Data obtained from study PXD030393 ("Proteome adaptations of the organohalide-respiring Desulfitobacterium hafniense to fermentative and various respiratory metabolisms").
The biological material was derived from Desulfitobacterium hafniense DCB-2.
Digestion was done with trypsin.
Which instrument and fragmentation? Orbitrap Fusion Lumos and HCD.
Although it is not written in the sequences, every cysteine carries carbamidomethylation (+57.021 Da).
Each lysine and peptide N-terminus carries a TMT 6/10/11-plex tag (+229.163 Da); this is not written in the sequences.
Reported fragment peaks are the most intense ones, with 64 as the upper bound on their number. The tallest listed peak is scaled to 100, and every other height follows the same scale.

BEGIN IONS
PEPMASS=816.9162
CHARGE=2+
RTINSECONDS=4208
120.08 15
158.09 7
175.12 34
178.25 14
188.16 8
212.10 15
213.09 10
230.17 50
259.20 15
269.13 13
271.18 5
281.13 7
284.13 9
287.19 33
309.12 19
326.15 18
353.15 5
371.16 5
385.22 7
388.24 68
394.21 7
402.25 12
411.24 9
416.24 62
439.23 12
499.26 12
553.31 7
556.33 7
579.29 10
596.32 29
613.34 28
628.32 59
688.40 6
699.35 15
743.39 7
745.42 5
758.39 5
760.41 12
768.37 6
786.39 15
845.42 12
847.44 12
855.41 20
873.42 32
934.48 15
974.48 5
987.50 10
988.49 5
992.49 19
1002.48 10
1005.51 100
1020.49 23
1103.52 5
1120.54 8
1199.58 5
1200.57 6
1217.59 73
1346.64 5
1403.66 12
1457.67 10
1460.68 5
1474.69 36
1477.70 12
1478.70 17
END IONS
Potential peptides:
* GEPDASSFPNGGIR: 0.99
Theoretical neutral mass: 1631.8106 Da | Matched intensity: 82% | Bond coverage: 10 of 13 | Precursor neutral mass: 1631.818 Da
Labelled peaks: 120.08 is F immonium; 158.09 is y1-NH3; 175.12 is y1; 212.10 is int. PN; 213.09 is int. PD; 230.17 is intact tag; 259.20 is a1; 269.13 is int. PNG; 271.18 is y2-NH3; 284.13 is int. PDA; 287.19 is b1; 326.15 is int. PNGG; 371.16 is int. PDAS; 385.22 is y4-NH3; 388.24 is a2; 402.25 is y4; 416.24 is b2; 439.23 is int. PNGGI; 499.26 is y5-NH3; 596.32 is y6-NH3; 613.34 is y6; 628.32 is b4; 699.35 is b5; 743.39 is y7-NH3; 758.39 is a6; 760.41 is y7; 768.37 is b6-H2O; 786.39 is b6; 845.42 is a7; 847.44 is y8; 855.41 is b7-H2O; 873.42 is b7; 934.48 is y9; 987.50 is y10-H2O; 988.49 is y10-NH3; 992.49 is a8; 1002.48 is b8-H2O; 1005.51 is y10; 1020.49 is b8; 1103.52 is y11-NH3; 1120.54 is y11; 1199.58 is y12-H2O; 1200.57 is y12-NH3; 1217.59 is y12; 1346.64 is y13